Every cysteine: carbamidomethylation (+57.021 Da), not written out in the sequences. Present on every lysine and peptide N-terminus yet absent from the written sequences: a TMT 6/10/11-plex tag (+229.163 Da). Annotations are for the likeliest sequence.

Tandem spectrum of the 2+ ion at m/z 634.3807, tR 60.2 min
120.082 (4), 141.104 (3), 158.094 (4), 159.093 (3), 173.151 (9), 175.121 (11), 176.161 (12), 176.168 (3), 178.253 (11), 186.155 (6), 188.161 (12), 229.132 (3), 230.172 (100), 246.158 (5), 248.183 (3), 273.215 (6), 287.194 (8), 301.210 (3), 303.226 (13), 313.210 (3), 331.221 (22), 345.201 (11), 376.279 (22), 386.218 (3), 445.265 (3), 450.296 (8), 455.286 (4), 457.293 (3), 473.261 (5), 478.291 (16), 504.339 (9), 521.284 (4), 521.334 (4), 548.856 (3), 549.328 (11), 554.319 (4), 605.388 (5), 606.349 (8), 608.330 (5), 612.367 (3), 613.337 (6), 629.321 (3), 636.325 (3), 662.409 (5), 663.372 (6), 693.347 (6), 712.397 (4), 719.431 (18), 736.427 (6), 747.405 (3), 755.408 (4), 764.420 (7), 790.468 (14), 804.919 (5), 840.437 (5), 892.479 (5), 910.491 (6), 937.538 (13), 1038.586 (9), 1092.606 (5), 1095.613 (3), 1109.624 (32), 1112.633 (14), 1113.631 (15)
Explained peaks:
whole tag 230.172
y1 376.279
b1 331.221
y5 719.431
b2 478.291
y6 790.468
a1 303.226
y7 937.538
b3 549.328
y2 504.339
a2 450.296
b4 606.349
b6 764.420
b5 663.372
a6 736.427
y4 662.409
b7 892.479
y3 605.388
Imm-F 120.082
a3 521.334
Ranking:
* TFAGGTQK: 0.99
Molecular formula: C51[13C]8H96N12[15N]2O16 | Theoretical neutral mass: 1266.7338 Da | Share of listed intensity explained: 52% | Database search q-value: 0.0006 | Protein match: Probable butyrate:acetyl-CoA coenzyme A-transferase (Dhaf_4529, B8FWN2) | Location: 275-282 | Organism: Desulfitobacterium hafniense | Stretches of unproven order: none

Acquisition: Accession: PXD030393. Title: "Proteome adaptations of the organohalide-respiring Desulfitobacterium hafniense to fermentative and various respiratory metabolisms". Sample organism: Desulfitobacterium hafniense DCB-2. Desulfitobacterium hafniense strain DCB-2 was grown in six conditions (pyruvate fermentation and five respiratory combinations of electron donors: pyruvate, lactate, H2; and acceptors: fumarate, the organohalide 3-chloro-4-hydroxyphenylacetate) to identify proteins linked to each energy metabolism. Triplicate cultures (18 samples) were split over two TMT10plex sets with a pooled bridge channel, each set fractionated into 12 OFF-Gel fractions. The sample: strain: DCB-2; material: cells; extract: OFF-Gel peptide fraction; fraction: 12. Peptides were produced with trypsin as the protease. Instrument: Orbitrap Fusion Lumos, HCD.